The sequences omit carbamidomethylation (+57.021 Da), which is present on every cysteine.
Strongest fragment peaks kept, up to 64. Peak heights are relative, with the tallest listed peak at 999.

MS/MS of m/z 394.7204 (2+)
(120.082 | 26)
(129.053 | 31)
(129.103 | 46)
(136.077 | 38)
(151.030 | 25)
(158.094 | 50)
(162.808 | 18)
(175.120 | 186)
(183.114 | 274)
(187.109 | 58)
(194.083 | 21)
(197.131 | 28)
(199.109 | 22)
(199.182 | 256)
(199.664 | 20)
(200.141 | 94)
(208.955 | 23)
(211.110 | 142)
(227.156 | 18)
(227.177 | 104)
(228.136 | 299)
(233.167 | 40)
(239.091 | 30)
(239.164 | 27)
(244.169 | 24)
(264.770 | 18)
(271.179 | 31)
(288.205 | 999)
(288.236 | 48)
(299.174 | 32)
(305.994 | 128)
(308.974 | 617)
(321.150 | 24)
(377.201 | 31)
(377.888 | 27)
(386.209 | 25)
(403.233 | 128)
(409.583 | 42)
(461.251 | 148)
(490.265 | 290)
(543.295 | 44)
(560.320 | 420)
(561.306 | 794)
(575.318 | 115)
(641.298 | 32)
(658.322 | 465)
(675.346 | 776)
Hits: {"LNASDLR": "99%"}
Molecular formula: C32H57N11O12
Taxon: Homo sapiens
Observed mass: 787.426 Da
Order not fixed by the main ion series: none
Assignments:
175.120,y1
288.205,y2
403.233,y3
490.265,y4
561.306,y5
675.346,y6
228.136,b2
299.174,b3
386.209,b4
158.094,y1-17
543.295,y5-18
658.322,y6-17
211.110,b2-17
200.141,a2
271.179,a3

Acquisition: The sample under study is from Homo sapiens. Digestion enzyme: trypsin. Frag. method: HCD.